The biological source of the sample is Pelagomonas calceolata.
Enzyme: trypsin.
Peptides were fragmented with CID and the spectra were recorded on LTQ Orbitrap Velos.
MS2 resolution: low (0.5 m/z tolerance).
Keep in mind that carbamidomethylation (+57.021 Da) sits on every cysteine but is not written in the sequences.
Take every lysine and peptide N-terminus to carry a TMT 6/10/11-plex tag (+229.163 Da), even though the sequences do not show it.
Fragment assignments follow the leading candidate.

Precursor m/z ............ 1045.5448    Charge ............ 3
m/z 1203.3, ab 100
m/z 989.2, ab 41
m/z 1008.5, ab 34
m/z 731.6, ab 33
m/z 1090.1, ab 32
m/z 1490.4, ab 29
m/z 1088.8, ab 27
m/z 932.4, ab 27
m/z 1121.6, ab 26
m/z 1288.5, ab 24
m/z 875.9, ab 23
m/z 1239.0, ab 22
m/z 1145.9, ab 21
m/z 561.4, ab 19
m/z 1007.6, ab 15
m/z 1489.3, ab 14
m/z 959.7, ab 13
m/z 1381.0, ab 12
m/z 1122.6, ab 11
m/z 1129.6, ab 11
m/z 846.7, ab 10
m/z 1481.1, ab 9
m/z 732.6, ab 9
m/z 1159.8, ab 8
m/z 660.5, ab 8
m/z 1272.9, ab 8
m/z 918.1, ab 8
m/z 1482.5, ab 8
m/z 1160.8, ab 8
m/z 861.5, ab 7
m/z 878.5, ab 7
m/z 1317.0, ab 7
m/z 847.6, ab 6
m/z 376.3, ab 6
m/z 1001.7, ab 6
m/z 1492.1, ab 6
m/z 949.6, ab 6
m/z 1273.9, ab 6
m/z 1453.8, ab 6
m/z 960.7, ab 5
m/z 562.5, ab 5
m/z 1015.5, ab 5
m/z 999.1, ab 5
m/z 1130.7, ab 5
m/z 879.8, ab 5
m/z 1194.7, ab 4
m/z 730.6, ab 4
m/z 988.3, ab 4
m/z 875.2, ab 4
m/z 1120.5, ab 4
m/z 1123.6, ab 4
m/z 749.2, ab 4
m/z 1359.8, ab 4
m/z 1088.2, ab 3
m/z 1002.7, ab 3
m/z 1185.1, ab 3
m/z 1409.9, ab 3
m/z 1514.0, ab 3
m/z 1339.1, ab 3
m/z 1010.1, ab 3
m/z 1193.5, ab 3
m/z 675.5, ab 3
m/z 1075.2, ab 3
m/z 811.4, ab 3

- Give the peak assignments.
  376.3 y1+, 561.4 y3+, 562.5 y3+ isotope, 660.5 y4+, 731.6 y5+, 732.6 y5+ isotope, 811.4 b15++, 846.7 y6+, 847.6 y6+ isotope, 878.5 b8+, 949.6 b9+, 959.7 y7+, 960.7 y7+ isotope, 1007.6 y16++, 1088.8 y8+ or b20++, 1121.6 b11+, 1122.6 b11+ isotope, 1129.6 y19++, 1159.8 y9+, 1160.8 y9+ isotope, 1272.9 y10+, 1273.9 y10+ isotope, 1359.8 b13-NH3+, 1409.9 y26++, 1514.0 y12+

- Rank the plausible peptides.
  1. SGSSGGSEAGDRVMNQILAEIDAVGQK, probability 99%